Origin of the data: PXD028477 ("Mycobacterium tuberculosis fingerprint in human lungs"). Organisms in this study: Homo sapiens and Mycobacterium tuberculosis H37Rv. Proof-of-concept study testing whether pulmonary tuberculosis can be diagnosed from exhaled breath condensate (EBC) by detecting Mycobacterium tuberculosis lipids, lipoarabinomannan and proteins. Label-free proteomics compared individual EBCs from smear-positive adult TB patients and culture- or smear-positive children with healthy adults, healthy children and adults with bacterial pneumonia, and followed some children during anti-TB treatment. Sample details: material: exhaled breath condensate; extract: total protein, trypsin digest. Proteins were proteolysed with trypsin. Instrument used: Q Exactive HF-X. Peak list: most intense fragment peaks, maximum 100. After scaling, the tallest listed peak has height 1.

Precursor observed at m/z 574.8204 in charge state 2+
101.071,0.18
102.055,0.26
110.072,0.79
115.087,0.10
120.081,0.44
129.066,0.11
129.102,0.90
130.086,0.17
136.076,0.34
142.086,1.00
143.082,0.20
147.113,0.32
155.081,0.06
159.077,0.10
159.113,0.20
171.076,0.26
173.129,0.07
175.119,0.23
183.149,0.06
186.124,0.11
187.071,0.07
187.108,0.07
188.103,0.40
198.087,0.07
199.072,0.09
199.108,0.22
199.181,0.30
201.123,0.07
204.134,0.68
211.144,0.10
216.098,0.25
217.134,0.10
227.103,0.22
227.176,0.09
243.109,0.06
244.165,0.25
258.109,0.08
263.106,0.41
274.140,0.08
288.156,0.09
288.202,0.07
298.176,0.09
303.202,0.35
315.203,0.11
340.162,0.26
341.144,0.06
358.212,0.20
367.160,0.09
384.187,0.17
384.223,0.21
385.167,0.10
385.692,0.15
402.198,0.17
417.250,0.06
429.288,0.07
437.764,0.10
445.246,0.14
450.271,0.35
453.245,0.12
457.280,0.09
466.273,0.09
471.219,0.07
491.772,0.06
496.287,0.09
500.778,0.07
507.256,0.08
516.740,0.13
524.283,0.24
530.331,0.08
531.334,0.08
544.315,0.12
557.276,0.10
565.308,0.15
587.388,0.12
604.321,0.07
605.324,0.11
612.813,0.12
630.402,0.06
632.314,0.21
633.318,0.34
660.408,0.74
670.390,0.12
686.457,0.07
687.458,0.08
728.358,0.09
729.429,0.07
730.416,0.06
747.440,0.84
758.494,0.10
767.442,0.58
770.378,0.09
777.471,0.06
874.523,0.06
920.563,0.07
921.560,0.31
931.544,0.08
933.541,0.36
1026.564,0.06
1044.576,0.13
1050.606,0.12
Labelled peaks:
120.081 → immonium F
129.102 → y1-18
130.086 → y1-17
147.113 → y1
186.124 → y2-18
187.108 → y2-17
188.103 → a2
198.087 → b2-18
199.072 → b2-17
204.134 → y2
216.098 → b2
298.176 → internal SPL
303.202 → y3
358.212 → internal PLF
384.187 → b3-18
402.198 → b3
417.250 → internal LFVG
445.246 → internal SPLF
450.271 → y4
457.280 → internal PLFV
471.219 → b4-18
660.408 → y6
729.429 → y7-18
730.416 → y7-17
747.440 → y7
933.541 → y8
Proposed peptide: NTK[Carboxymethyl]SPLFVGK, likely